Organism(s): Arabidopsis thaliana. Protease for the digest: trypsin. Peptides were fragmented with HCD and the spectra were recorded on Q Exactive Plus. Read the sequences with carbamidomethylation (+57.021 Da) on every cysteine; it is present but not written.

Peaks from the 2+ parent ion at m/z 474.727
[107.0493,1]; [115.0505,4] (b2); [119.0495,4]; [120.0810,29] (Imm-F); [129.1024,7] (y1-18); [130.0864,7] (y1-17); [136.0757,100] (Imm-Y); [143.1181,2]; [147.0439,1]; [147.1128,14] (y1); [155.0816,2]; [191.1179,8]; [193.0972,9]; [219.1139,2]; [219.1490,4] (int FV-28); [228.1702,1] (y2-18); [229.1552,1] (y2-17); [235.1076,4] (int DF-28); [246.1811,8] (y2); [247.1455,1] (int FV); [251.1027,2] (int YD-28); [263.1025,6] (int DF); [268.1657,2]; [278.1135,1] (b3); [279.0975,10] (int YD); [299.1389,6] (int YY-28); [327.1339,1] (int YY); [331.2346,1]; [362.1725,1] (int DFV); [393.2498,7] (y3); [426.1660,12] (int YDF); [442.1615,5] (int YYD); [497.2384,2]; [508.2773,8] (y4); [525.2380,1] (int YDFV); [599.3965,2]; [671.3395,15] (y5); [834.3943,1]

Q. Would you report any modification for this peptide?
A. No, there is none to report.

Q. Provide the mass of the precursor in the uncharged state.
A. Subtract 1.00728 from the m/z and multiply the result by 2: 947.439 Da.

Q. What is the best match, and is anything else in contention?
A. GGYYDFVK (very strong)

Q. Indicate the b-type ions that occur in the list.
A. b2 and b3.

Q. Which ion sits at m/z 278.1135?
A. The ion b3 accounts for m/z 278.1135: the first 3 residues (GGY), charge 1+.

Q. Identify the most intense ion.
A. You are looking at Imm-Y at m/z 136.0757, which corresponds to the immonium ion of tyrosine.